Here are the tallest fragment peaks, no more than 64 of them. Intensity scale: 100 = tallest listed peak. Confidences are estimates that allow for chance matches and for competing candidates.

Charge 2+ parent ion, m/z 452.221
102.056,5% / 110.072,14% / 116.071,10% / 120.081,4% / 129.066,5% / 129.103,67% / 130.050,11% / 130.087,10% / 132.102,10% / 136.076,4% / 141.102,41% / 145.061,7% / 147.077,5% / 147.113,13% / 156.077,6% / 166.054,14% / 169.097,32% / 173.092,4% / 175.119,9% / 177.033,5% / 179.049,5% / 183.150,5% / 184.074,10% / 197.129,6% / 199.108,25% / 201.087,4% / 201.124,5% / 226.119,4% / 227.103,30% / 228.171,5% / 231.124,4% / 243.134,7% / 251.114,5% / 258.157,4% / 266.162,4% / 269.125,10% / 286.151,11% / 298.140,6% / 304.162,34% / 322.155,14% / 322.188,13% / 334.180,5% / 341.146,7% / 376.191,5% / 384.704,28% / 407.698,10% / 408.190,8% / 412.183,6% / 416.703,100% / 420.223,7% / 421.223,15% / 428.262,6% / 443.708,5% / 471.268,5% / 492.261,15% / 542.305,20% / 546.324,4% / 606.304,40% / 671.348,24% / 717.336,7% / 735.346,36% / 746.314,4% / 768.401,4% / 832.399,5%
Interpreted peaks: immonium E = 102.06; a_2 = 141.10; y_1 = 166.05; b_2 = 169.10; int. PE-CO = 199.11; int. PE = 227.10; y_2-CH4SO = 258.16; b_3 = 298.14; y_2 = 322.16; int. PEN = 341.15; y_7-CH4SO^2+ = 384.70; y_7-H2O^2+ = 407.70; y_7-NH3^2+ = 408.19; b_4 = 412.18; y_7^2+ = 416.70; precursor-CH4SO^2+ = 420.22; y_3 = 421.22; y_4-CH4SO = 428.26; precursor-NH3^2+ = 443.71; y_4 = 492.26; y_5-CH4SO = 542.31; y_5 = 606.30; y_6-CH4SO = 671.35; y_6-H2O = 717.34; y_6 = 735.35; y_7-CH4SO = 768.40; y_7 = 832.40
Peptide call: APENAVRM(ox) - confident
Mods: oxidation on M8
Formula: C36H62N12O13S
Monoisotopic mass: 902.4280 Da
Matched intensity: 60%
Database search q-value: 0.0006
Protein: Protein C10 (Grcc10, O35127)
Taxon: Mus musculus
Observed mass: 902.427 Da

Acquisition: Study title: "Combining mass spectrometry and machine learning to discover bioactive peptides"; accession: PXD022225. Organism: Mus musculus. Was there a digestion step? No, the peptides were measured without protease treatment. Fragmented using HCD.